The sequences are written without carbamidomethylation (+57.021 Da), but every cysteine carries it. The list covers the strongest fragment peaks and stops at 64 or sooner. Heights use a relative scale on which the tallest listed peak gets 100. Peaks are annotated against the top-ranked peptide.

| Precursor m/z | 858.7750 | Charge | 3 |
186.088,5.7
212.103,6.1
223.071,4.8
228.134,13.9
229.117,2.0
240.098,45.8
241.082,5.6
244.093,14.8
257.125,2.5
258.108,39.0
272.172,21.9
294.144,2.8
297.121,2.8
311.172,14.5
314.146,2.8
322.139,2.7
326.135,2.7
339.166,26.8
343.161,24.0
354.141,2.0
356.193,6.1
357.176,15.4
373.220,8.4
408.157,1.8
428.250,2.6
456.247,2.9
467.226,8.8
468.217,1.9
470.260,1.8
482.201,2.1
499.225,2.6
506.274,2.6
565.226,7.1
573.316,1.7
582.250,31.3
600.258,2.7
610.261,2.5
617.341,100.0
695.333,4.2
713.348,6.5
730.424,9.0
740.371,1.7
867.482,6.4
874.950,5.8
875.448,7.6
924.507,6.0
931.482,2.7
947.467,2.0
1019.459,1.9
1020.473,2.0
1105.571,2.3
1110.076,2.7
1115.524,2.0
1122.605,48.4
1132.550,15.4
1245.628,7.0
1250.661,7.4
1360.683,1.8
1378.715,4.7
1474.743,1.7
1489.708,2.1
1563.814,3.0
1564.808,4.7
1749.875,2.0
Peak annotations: 272.17 = y2, 373.22 = y3, 617.34 = y5, 730.42 = y6, 867.48 = y7, 924.51 = y8, 1122.61 = y10, 1250.66 = y11, 1378.72 = y12, 1563.81 = y14, 874.95 = y16^2, 931.48 = y17^2, 258.11 = b2, 357.18 = b3, 600.26 = b5, 713.35 = b6, 356.19 = y3-17, 1105.57 = y10-17, 240.10 = b2-18, 241.08 = b2-17, 339.17 = b3-18, 467.23 = b4-18, 582.25 = b5-18, 695.33 = b6-18, 186.09 = internal-GQ, 228.13 = internal-QV, 229.12 = internal-DI, 244.09 = internal-QD, 257.13 = internal-QQ, 314.15 = internal-QGQ, 343.16 = internal-VQD, 456.25 = internal-VQDI, 470.26 = internal-QDII, 506.27 = internal-PTGHI, 875.45 = y16^2 M+1, 1564.81 = y14 M+1
Possible peptides:
1. EQVQDIIGQGQQQPTGHIPFTPR	99%
Modified residues: none; Monoisotopic mass: 2573.2986 Da; Bond coverage: 15 of 22; Precursor neutral mass: 2573.303 Da

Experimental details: Species: Microbacterium sp. The sample: strain: HG3. Protease used: trypsin. Data acquired on Q Exactive HF.